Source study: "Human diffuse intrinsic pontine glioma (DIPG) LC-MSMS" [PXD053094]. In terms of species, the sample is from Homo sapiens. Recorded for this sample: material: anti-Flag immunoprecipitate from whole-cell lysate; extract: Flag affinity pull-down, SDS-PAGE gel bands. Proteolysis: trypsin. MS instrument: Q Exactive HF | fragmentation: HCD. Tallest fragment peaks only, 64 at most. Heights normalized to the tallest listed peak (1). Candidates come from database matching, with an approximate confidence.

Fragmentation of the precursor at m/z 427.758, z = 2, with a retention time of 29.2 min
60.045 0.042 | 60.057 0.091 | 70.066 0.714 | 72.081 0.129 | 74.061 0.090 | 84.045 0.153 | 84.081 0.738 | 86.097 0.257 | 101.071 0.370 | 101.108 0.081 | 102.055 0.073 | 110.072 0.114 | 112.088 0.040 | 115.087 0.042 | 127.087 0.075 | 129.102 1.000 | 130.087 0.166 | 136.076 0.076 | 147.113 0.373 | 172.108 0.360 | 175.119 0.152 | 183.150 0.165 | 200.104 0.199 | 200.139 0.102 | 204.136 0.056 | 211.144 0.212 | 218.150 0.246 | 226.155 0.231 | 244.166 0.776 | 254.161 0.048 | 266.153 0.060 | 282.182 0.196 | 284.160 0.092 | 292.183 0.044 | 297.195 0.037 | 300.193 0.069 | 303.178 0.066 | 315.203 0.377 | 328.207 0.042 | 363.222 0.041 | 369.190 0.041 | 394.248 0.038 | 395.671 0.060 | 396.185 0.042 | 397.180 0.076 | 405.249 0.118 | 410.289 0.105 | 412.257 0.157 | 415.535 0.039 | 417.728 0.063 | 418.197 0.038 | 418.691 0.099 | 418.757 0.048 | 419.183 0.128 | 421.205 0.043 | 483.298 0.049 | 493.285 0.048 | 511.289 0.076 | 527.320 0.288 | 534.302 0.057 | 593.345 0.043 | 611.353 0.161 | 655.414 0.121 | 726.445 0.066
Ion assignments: 147.113 = y1 | 244.166 = y2 | 527.320 = y5 | 655.414 = y6 | 328.207 = y6^2 | 726.445 = y7 | 200.104 = b2 | 611.353 = b6 | 129.102 = y1-H2O | 130.087 = y1-NH3 | 226.155 = y2-H2O | 412.257 = y4-H2O | 593.345 = b6-H2O | 101.071 = a1 | 172.108 = a2 | 418.757 = p-H2O^2 | 284.160 = internal-PSV | 297.195 = internal-AKP | 60.045 = immonium S | 70.066 = immonium P | 72.081 = immonium V | 84.081 = immonium K-NH3 | 101.108 = immonium K
Peptide: (+57.02)-AAKPSVPK
Assignment confidence: 75%
Other candidates: other [25%]